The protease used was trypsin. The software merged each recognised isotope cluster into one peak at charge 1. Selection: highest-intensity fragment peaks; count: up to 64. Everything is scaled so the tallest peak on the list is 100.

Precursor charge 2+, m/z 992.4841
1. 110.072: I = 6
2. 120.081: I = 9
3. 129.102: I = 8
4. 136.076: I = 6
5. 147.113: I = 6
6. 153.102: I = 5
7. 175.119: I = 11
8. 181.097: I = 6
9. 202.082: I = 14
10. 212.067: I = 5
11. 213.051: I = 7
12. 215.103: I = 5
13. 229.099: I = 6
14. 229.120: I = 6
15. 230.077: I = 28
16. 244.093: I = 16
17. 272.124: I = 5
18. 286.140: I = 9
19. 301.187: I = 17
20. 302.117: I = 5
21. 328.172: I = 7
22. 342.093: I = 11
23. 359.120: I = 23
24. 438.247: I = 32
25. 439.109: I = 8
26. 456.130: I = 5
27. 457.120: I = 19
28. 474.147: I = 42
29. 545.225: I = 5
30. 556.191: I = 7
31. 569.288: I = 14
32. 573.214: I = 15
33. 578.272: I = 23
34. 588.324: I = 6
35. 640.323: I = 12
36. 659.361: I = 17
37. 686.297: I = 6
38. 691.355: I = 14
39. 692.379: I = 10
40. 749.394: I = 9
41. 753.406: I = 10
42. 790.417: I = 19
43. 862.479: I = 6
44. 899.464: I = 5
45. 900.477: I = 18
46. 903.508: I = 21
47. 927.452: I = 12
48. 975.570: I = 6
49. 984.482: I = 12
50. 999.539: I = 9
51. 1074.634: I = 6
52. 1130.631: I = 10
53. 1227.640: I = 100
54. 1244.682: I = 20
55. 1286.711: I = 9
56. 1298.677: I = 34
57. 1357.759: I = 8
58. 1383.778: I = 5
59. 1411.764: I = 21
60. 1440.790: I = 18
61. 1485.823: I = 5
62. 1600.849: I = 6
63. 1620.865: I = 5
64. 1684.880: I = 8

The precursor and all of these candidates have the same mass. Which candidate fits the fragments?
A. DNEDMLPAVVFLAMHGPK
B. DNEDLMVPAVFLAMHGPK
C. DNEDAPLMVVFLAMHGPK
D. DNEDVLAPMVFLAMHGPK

Answer: D
b and y ions that find a matching peak: 11 for A, 11 for B, 11 for C and 16 for D.

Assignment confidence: 0.99
Peak assignments: y1 at 147.113; y3 at 301.187; y4 at 438.247; y5 at 569.288; y6 at 640.323; y7 at 753.406; y8 at 900.477; y9 at 999.539; y11 at 1227.640; y12 at 1298.677; y13 at 1411.764; b2 at 230.077; b3 at 359.120; b4 at 474.147; b5 at 573.214; b6 at 686.297; y1-H2O at 129.102; b2-H2O at 212.067; b2-NH3 at 213.051; b3-NH3 at 342.093; b4-NH3 at 457.120; b5-NH3 at 556.191; a2 at 202.082; a5 at 545.225; int DV at 215.103; int PM at 229.099; int NE at 244.093; int PMV at 328.172; int PMVFL at 588.324; int PMVFLA at 659.361; H immonium at 110.072; F immonium at 120.081